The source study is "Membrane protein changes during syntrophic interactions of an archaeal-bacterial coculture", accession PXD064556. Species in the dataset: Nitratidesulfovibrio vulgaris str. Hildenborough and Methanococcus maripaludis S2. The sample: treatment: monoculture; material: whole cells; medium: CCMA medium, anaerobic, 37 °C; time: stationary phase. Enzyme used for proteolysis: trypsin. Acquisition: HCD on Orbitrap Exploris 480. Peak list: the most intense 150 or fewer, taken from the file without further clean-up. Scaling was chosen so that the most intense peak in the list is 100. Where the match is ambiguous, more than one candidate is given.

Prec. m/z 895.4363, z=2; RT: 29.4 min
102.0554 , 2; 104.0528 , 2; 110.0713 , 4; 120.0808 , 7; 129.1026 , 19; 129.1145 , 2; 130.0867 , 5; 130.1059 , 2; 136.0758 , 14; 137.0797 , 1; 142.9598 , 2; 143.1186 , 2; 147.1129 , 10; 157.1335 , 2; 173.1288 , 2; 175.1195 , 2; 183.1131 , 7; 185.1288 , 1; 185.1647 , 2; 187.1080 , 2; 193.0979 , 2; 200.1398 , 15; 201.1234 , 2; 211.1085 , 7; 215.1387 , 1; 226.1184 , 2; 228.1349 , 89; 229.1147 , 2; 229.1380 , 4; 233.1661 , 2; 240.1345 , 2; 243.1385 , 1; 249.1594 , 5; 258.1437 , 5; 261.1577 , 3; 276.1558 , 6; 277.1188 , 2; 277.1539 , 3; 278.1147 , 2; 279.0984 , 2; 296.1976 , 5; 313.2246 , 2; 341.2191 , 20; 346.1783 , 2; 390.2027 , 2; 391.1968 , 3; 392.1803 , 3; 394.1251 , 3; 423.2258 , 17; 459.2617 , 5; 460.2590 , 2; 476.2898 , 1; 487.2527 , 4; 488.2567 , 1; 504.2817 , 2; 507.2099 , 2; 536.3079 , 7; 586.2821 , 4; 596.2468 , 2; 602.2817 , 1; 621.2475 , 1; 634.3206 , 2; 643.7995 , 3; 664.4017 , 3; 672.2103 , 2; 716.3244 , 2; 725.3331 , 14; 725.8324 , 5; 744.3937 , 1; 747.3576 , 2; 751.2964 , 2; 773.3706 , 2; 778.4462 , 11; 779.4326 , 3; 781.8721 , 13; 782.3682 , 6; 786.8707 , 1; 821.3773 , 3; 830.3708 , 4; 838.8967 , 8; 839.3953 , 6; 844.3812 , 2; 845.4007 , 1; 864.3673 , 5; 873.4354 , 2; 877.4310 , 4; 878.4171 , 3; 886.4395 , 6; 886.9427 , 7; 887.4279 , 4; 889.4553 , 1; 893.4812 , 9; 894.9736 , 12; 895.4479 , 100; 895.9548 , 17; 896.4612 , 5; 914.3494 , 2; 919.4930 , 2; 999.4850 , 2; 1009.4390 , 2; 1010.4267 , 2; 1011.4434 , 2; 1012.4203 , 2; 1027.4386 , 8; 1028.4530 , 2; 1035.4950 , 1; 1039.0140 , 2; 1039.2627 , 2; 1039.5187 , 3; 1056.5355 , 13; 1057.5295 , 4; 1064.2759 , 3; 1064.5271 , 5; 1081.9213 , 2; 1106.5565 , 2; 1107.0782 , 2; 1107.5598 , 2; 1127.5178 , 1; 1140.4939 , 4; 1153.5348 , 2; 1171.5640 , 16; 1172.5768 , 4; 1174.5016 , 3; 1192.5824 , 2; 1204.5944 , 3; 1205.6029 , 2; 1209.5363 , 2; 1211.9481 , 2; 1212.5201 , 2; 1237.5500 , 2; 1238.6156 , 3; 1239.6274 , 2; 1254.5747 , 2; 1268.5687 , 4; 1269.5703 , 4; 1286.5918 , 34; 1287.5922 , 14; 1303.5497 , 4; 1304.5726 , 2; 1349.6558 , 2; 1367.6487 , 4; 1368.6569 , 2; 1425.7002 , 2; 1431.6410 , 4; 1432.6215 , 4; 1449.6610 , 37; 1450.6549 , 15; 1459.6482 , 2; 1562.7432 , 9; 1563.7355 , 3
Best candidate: LNIYDDYDNKIFEK - 99%
Formula: C82H120N18O27; Monoisotopic mass: 1788.8570 Da; Error: +0.6 ppm; Explained intensity: 63%; Cleavages seen: 13 of 13; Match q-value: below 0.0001; Protein match: Conserved hypothetical archaeal protein (MMP0344, Q6M0C7); Residues: 83-96; Organism: Methanococcus maripaludis; Observed mass: 1788.858 Da; Residues whose order the peaks leave open: none
Peaks accounted for: b2 228.13 | y11 1449.66 | y10 1286.59 | b3 341.22 | y1-H2O 129.10 | y3 423.23 | y9 1171.56 | y11 isotope 1450.65 | a2 200.14 | imm Y 136.08 | y11++ 725.33 | y10 isotope 1287.59 | y8 1056.54 | y12++ 781.87 | y6 778.45 | y1 147.11 | y12 1562.74 | y7 893.48 | y13++ 838.90 | b2-NH3 211.11 | y4 536.31 | prec-H2O++ isotope 886.94 | imm F 120.08 | prec-H2O++ 886.44 | y2 276.16 | y12++ isotope 782.37 | y13++ isotope 839.40 | y2-H2O 258.14 | y11++ isotope 725.83 | int IY-CO 249.16 | y1-NH3 130.09 | y11-NH3 1432.62 | y9 isotope 1172.58 | y10-H2O 1268.57 | y11-H2O 1431.64 | b11 1367.65 | y10-H2O isotope 1269.57 | b4-NH3 487.25 | b2 isotope 229.14 | y9++ 586.28 | y8 isotope 1057.53 | y5 664.40 | y12 isotope 1563.74 | int NIY 391.20 | y10++ 643.80 | y8-NH3 1039.52 | int IYD 392.18 | int IF 261.16 | int YDD 394.13 | int IY 277.15 | imm E 102.06 | int IF-CO 233.17 | a3 313.22 | b11 isotope 1368.66 | b10 1254.57 | int IYDD 507.21 | b8 1012.42 | b10-NH3 1237.55 | int YD 279.10 | b4 504.28 | b6-H2O 716.32 | int IFE 390.20 | y1-H2O isotope 130.11 | int FE 277.12 | a4 476.29 | b5-NH3 602.28 | imm Y isotope 137.08 | b4-NH3 isotope 488.26